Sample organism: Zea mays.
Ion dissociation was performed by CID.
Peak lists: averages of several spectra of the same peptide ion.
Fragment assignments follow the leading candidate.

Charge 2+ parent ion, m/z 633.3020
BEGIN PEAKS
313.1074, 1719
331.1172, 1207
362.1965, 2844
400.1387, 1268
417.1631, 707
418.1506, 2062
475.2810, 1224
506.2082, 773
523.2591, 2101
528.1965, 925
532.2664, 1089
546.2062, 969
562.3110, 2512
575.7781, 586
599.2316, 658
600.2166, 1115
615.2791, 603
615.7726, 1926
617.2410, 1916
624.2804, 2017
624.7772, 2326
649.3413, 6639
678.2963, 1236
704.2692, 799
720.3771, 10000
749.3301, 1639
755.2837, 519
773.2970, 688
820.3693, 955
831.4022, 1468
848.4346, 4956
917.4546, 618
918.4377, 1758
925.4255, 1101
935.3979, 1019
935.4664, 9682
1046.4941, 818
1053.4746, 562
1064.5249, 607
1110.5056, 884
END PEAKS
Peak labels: y3 +SQK = 362.1965, y4 +I = 475.2810, y5 +S = 562.3110, y6 +S = 649.3413, y7 +A = 720.3771, y8 +Q = 848.4346, y9 +S = 935.4664, y10(2+) +Q = 532.2664, y11(2+) +S = 575.7781, b3 +DSQ = 331.1172, b4 +S = 418.1506, b5 +Q = 546.2062, b6 +A = 617.2410, b7 +S = 704.2692, y8-17 = 831.4022, y9-18 = 917.4546, y9-17 = 918.4377, y10-17 = 1046.4941, y10-18(2+) = 523.2591, b3-18 = 313.1074, b4-18 = 400.1387, b5-18 = 528.1965, b6-18 = 599.2316, b6-17 = 600.2166, b8-18 = 773.2970, precursor-18(2+) = 624.2804, precursor-17(2+) = 624.7772
Peptide call: DSQSQASSISQK
Probability: 0.99
PTMs: none
Chemical formula: C49H84N16O23
Calculated mass: 1264.5895 Da
Intensity explained: 84%
Backbone bonds with an ion: 9 of 11